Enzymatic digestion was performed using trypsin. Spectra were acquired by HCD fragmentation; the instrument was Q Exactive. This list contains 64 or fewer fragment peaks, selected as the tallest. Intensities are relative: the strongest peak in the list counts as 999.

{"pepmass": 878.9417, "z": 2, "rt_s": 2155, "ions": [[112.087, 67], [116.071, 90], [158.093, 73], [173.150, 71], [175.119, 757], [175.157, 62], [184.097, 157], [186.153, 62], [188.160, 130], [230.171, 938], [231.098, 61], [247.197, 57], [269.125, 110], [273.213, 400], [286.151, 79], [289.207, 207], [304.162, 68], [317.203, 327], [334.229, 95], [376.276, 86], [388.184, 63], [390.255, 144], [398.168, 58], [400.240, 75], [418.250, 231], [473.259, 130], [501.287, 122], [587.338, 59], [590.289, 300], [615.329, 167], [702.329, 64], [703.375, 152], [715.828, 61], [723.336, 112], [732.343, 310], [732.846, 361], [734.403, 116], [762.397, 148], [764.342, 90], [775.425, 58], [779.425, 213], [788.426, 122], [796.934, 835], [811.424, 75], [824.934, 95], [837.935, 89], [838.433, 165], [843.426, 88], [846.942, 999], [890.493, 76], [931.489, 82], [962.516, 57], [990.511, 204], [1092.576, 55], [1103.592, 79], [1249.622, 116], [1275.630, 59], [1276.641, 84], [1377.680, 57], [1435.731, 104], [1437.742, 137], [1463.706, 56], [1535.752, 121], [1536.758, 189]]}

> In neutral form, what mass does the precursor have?
1755.869 Da, calculated as (m/z − 1.00728) × 2.

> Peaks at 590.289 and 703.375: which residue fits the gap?
The observed gap, 113.086, agrees with the residue mass of leucine or isoleucine (L/I), 113.084.

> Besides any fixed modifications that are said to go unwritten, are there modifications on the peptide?
Yep: a TMT 6/10/11-plex tag on the N-terminus, oxidation on M3 and succinylation on K6.

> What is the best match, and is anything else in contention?
#1 (+229.16)-STM(+15.99)NFK(+100.02)IGGATER (90%)

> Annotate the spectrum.
846.942 [p-CH4SO^2]; 230.171 [tag ion]; 175.119 [y1]; 317.203 [b1]; 590.289 [y6]; 418.250 [b2]; 289.207 [a1]; 990.511 [b6-CH4SO]; 615.329 [b4-CH4SO]; 703.375 [y7]; 762.397 [b5-CH4SO]; 390.255 [a2]; 501.287 [b3-CH4SO]; 1276.641 [y11-CH4SO M+1]; 931.489 [y8]; 1103.592 [b7-CH4SO]; 286.151 [y2-H2O]; 400.240 [b2-H2O]; 158.093 [y1-NH3]; 304.162 [y2]; 112.087 [imm(R-NH3)]; 388.184 [y3-NH3]; 1275.630 [y11-CH4SO]

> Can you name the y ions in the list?
y1, y2, y6, y7 and y8.

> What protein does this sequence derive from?
Fumarate hydratase, mitochondrial (Fh, P97807), residues 72 to 84.